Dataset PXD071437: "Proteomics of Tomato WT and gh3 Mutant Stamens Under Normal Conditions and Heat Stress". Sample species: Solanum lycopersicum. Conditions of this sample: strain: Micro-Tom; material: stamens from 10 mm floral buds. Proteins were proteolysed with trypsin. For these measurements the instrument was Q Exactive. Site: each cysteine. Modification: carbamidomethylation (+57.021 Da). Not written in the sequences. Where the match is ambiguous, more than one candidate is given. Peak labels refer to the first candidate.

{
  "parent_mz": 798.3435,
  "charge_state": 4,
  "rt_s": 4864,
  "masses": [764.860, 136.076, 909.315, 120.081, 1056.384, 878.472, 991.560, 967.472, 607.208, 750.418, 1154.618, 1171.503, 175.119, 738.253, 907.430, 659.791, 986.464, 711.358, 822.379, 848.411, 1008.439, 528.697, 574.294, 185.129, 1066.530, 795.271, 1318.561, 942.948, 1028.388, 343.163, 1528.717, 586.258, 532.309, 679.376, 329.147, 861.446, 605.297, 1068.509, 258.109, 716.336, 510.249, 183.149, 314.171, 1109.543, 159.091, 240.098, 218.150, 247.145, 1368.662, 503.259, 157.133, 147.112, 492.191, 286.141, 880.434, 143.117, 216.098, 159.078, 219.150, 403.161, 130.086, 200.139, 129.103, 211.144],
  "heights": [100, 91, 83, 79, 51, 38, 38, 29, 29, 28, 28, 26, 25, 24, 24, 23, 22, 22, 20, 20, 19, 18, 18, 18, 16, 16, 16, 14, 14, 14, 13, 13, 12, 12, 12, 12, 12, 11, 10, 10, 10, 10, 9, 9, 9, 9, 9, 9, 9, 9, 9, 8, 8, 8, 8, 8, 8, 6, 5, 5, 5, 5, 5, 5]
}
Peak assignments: y1 (175.119); y4 (503.259); y5 (574.294); y6 (711.358); y7 (848.411); y8 (1008.439); y9 (1171.503); y9++ (586.258); y10 (1318.561); y10++ (659.791); y11++ (716.336); y12 (1528.717); y12++ (764.860); y12+++ (510.249); y13++ (822.379); y15++ (907.430); y15+++ (605.297); y16++ (942.948); y17++ (986.464); b5 (492.191); b6 (607.208); b7 (738.253); b8 (795.271); b9 (909.315); b10 (1056.384); b10++ (528.697); a10 (1028.388); SA internal (159.078); PL-CO internal (183.149); PL internal (211.144); SAG internal (216.098); GLD internal (286.141); NVD internal (329.147); imm F (120.081); imm Y (136.076)
Proposed peptide: (pyro)-QGHGEDMGNFYSAGLDPLFYCHHANVDR
Posterior probability: 99%
PTMs: cyclisation to pyroglutamate on the N-terminus | Elemental formula: C139H192N40O44S2 | Error: -0.3 ppm | Bonds covered: 20 of 27 | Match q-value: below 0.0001 | Order not shown by the fragments: Q1-E5, G14-L15, N25-D27
Likely interfering peptide: IAEQYIQAFSNIAK [z=2] - y1 (147.112); b2 (185.129); y2 (218.150); b3 (314.171); y5 (532.309); y6 (679.376); y7 (750.418); y8 (878.472); y9 (991.560); y10 (1154.618)